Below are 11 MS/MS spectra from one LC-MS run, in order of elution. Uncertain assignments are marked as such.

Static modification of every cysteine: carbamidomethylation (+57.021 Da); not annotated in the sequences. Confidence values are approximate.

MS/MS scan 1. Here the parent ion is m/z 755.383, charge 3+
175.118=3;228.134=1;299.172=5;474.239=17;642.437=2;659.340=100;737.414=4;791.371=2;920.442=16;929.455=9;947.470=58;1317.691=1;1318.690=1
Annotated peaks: nothing assigned
Hits: none found

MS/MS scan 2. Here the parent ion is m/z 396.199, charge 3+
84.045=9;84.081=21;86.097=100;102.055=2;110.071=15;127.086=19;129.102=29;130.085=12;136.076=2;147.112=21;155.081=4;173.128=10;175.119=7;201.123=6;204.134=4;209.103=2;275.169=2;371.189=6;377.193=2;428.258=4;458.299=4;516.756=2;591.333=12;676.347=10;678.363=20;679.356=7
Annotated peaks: 147.112 (y1) | 204.134 (y2) | 275.169 (y3) | 516.756 (y9++) | 377.193 (y10+++) | 155.081 (b2) | 129.102 (y1-H2O) | 130.085 (y1-NH3) | 127.086 (a2) | 84.045 (Imm-Q-NH3) | 84.081 (Imm-K-NH3) | 86.097 (Imm-L/I) | 110.071 (Imm-H) | 136.076 (Imm-Y)
Hits:
* GPDQHTYLAGK: medium, 75%

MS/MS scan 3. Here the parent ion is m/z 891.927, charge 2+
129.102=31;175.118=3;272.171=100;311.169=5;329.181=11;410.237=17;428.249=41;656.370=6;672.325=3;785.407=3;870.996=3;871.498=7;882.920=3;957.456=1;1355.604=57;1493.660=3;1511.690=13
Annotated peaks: 175.118 (y1) | 272.171 (y2) | 672.325 (y6) | 785.407 (y7) | 957.456 (y9) | 1355.604 (y13) | 329.181 (b3) | 428.249 (b4) | 1511.690 (b15) | 311.169 (b3-H2O) | 410.237 (b4-H2O) | 1493.660 (b15-H2O) | 882.920 (precursor-H2O++)
Hits:
* EAKVPDADGDIPTSDPR: fairly high, 85%

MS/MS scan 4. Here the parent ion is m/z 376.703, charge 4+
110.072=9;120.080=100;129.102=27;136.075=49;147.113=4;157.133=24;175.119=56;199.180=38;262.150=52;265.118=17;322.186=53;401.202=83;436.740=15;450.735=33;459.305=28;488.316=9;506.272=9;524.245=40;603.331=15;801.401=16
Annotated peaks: 175.119 (y1) | 262.150 (y2) | 506.272 (y4) | 603.331 (y5) | 801.401 (b8) | 401.202 (b8++) | 450.735 (b9++) | 157.133 (a2) | 322.186 (int LAH) | 110.072 (Imm-H)
Hits:
* ALAHAHAEVPMLSR via the M+1 peak: fairly high, 90%

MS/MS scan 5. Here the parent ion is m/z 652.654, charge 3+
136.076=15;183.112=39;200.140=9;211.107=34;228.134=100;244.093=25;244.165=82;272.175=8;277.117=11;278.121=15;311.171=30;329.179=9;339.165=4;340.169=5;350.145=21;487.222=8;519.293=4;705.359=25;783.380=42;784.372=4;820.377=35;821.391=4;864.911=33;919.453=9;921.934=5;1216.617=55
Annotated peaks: 244.165 (y2) | 519.293 (y4) | 705.359 (y6) | 820.377 (y7) | 919.453 (y8) | 1216.617 (y11) | 783.380 (y14++) | 864.911 (y15++) | 921.934 (y16++) | 228.134 (b2) | 211.107 (b2-NH3) | 200.140 (a2) | 277.117 (int EF) | 350.145 (int PDH) | 136.076 (Imm-Y)
Hits:
* LNYPDHPSLVDGEFQPK: fairly high, 90%
* LNYPDHPSLVDGQFEPK: very low, 10%
The fragments do not clearly separate these candidates.

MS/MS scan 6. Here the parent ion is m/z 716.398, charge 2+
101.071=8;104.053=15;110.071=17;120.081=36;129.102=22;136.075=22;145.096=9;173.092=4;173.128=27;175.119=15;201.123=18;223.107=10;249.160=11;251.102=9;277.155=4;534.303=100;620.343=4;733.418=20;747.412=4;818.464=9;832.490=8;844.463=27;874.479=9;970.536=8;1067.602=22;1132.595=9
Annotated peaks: 175.119 (y1) | 620.343 (y6) | 733.418 (y7) | 832.490 (y8) | 1132.595 (y11) | 201.123 (b2) | 970.536 (b10) | 173.128 (a2) | 101.071 (Imm-Q)
Hits:
* LSVDGQVLSALSSR: fairly high, 90%

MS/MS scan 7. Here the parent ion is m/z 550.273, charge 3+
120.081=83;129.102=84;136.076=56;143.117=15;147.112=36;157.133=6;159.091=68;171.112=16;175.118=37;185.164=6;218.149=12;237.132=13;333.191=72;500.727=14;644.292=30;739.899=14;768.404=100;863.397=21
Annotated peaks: nothing assigned
Hits: unassigned

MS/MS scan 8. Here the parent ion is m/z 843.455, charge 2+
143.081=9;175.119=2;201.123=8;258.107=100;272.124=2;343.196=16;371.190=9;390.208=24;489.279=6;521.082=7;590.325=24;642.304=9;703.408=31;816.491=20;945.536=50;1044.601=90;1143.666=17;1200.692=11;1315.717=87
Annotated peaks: 175.119 (y1) | 1044.601 (y9) | 1200.692 (y10) | 1315.717 (y11) | 258.107 (b3) | 371.190 (b4) | 343.196 (a4) | 201.123 (int VT)
Hits:
* EAGIDRPSQVTMLLR: medium, 75%

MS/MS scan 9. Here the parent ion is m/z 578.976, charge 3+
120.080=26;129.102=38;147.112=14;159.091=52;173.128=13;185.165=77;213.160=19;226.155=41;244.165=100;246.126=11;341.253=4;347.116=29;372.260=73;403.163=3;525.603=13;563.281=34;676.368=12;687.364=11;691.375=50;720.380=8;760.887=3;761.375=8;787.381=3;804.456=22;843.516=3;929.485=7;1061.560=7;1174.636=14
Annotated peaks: nothing assigned
Hits: no reliable match

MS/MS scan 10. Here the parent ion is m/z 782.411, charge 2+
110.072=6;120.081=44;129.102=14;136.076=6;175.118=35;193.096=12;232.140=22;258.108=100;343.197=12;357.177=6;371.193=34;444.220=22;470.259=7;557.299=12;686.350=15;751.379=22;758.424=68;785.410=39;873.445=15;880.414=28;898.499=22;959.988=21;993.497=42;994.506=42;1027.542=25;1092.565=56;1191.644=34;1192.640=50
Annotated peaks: nothing assigned
Hits: no confident match
Some peaks fit a peptide that may have been co-isolated: STSFLEIVELPDGR, 2+, precursor 781.91. Ions: 175.118 (y1) | 232.140 (y2) | 444.220 (y4) | 686.350 (y6) | 785.410 (y7) | 898.499 (y8) | 1027.542 (y9)

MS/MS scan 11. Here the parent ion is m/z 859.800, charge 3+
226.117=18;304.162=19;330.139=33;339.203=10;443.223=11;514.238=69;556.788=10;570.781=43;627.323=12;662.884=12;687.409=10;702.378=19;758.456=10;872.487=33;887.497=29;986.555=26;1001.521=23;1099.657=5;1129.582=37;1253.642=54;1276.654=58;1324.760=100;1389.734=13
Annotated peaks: 687.409 (y7) | 758.456 (y8) | 887.497 (y9) | 986.555 (y10) | 1099.657 (y11) | 1324.760 (y13) | 662.884 (y13++) | 514.238 (b8++) | 570.781 (b9++) | 1253.642 (b10) | 627.323 (b10++) | 226.117 (int PQ) | 339.203 (int LPQ)
Hits:
* HRYEVNNNLLPQLVEAGLVVSGR: fairly high, 85%

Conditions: This sample is of Pseudomonas putida KT2440 origin. The sample: strain: PaW85 (KT2440 isogenic); material: whole cells; genotype: rluA deletion; medium: M9 glucose + casamino acids; time: mid-log phase. Cleaved with trypsin. Data were collected on LTQ Orbitrap XL.